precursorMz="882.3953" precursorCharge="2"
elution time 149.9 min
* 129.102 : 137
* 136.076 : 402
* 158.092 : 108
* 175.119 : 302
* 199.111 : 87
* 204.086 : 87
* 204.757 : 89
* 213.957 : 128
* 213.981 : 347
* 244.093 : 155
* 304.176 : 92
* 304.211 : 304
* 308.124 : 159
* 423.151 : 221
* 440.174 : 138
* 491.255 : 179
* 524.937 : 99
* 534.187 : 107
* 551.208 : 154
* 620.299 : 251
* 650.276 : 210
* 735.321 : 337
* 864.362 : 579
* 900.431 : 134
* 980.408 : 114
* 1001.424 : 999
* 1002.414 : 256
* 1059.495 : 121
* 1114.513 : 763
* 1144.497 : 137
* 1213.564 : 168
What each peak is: y1 = 175.12, y4 = 491.26, y5 = 620.30, y6 = 735.32, y7 = 864.36, y8 = 1001.42, y9 = 1114.51, y10 = 1213.56, b3 = 308.12, b4 = 423.15, b5 = 551.21, b6 = 650.28, b8 = 900.43, b10 = 1144.50, y1-NH3 = 158.09, b5-NH3 = 534.19, internal DQ = 244.09, imm(Y) = 136.08
Candidate: SGYDQVLHEDETTNR
Match confidence: 99%
Molecular formula: C72H110N22O30 | Monoisotopic mass: 1762.7758 Da | Error: +0.1 ppm | Explained intensity: 73% | Precursor neutral mass: 1762.776 Da | Peptide ends: one end was not made by the enzyme | Stretches of unproven order: S1-Y3, T12-N14

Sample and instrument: Species in the dataset: Callithrix jacchus and Mus musculus. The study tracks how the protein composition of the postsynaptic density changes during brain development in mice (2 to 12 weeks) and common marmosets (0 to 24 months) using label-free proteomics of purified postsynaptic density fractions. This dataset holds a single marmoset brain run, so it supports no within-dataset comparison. Experimental condition: health: normal; time: adult; extract: postsynaptic density fraction. The proteins had been digested by trypsin. Tandem mass spectra were obtained on Q Exactive HF-X by means of HCD fragmentation.